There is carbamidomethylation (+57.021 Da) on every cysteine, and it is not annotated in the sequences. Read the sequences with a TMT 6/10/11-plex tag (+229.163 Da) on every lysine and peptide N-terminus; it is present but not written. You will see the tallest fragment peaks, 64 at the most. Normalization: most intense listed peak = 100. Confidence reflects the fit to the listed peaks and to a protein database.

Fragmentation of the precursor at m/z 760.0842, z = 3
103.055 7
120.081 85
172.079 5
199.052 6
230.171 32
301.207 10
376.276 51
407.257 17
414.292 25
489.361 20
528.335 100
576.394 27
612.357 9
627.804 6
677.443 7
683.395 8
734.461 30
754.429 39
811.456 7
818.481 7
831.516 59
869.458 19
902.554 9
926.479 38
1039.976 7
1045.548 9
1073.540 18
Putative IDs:
- AINPEN[Deamidated]GFFGVAPGTSLK, probability 99%
Modified residues: deamidation on N6 | Calculated monoisotopic mass: 2277.2411 Da | Share of listed intensity explained: 91% | Bonds covered: 14 of 17 | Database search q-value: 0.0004 | Protein match: phosphoenolpyruvate carboxykinase (GTP) (pck2, Q6P3H6) | Residues whose order the peaks leave open: P4-E5, F9-V11
Assigned peaks: 120.081 [imm F]; 230.171 [tag ion]; 301.207 [b1]; 376.276 [y1]; 407.257 [y6-H2O(2+)]; 414.292 [b2]; 489.361 [y2]; 528.335 [b3]; 576.394 [y3]; 677.443 [y4]; 734.461 [y5]; 754.429 [b5]; 831.516 [y6]; 869.458 [b6]; 902.554 [y7]; 926.479 [b7]; 1045.548 [a8]; 1073.540 [b8]

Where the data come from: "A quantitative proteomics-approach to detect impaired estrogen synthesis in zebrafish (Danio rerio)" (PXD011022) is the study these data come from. The biological material was derived from Danio rerio. Recorded for this sample: material: liver; time: 21 days exposure. Protein cleavage by trypsin. Measured on Q Exactive.